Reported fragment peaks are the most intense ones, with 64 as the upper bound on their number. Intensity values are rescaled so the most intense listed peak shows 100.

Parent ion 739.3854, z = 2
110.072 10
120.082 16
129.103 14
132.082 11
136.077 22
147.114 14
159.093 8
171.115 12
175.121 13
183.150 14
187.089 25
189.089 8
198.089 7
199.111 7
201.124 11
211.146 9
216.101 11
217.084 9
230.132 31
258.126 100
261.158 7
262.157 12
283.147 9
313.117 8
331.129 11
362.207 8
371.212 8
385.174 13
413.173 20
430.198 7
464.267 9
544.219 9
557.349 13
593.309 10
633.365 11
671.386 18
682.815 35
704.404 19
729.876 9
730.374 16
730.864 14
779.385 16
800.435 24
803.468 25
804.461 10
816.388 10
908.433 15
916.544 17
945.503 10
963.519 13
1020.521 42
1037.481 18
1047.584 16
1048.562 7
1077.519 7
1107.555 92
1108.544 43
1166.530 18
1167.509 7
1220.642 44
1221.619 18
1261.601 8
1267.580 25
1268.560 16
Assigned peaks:
mz,ion
175.12,y(1)+ +R
262.16,y(2)+ +S
557.35,y(5)+ +PVV
671.39,y(6)+ +N
800.44,y(7)+ +E
1020.52,y(9)+ +GY
1107.56,y(10)+ +S
1220.64,y(11)+ +L
258.13,b(2)+ +AW
371.21,b(3)+ +L
230.13,a(2)+
730.37,p-H2O++
730.86,p-NH3++
136.08,imm Y
159.09,imm W
Interpretation: AWLSGYENPVVSR - 0.99
Elemental formula: C67H100N18O20
Calculated mass: 1476.7361 Da
Error: +13.6 ppm
From protein: Prolyl 4-hydroxylase subunit alpha-1 (P4HA1, P13674)
Position in protein: 384-396
Organism: Homo sapiens
Observed mass: 1476.756 Da
Stretches of unproven order: A1-W2, G5-Y6, P9-V11

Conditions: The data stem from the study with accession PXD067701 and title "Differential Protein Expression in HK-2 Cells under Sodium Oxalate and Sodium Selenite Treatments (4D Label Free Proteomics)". Taxon: Homo sapiens. Sample conditions: strain: HK-2; material: cells. Proteins were cut into peptides with trypsin. Spectra were acquired by HCD fragmentation; the instrument was Q Exactive.